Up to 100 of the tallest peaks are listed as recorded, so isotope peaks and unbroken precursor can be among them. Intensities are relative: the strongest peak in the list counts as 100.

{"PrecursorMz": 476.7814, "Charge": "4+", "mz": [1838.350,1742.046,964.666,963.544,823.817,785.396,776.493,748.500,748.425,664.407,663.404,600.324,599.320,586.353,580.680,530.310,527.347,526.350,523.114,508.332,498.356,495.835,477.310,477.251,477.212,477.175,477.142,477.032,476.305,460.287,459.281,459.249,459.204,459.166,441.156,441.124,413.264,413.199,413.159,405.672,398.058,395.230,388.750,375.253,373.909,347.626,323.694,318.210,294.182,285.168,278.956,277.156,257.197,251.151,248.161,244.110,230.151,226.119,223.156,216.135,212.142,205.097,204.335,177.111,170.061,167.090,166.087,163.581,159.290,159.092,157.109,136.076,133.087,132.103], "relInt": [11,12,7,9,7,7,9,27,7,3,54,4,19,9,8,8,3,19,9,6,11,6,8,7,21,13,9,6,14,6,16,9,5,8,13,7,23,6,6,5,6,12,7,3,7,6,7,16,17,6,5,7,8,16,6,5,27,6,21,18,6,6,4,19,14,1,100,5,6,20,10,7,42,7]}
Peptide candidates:
#1 RQKIHISKKWGFTKF - 99%
Monoisotopic mass: 1903.0945 Da | Bonds covered: 10 of 14 | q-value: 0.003 | Neutral mass: 1903.096 Da | Order taken from the database: R1-Q2, S7-K9, G11-F12
Identified fragments:
* 166.087 = y1
* 294.182 = y2
* 395.230 = y3
* 599.320 = y5
* 785.396 = y6
* 285.168 = b2
* 413.264 = b3
* 526.350 = b4
* 663.404 = b5
* 776.493 = b6
* 388.750 = b6²⁺
* 373.909 = b9³⁺
* 277.156 = y2-NH3
* 508.332 = b4-H2O
* 323.694 = b5-NH3²⁺
* 498.356 = a4
* 748.500 = a6
* 205.097 = internal-GF
* 212.142 = internal-TK-H2O
* 216.135 = internal-SK
* 223.156 = internal-IH-CO
* 230.151 = internal-TK
* 244.110 = internal-WG
* 251.151 = internal-IH
* 257.197 = internal-KK
* 530.310 = internal-SKKW
* 159.092 = Imm-W
* 167.090 = y1 M+1
* 600.324 = y5 M+1
* 664.407 = b5 M+1

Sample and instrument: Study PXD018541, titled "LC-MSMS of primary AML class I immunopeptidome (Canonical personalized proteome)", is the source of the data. This one is from Homo sapiens. The sample: material: leukemic blasts; clinical group: acute myeloid leukemia; extract: MHC class I peptides. The peptides went into the measurement without being digested by a protease. The experiment used Q Exactive HF as its mass spectrometer.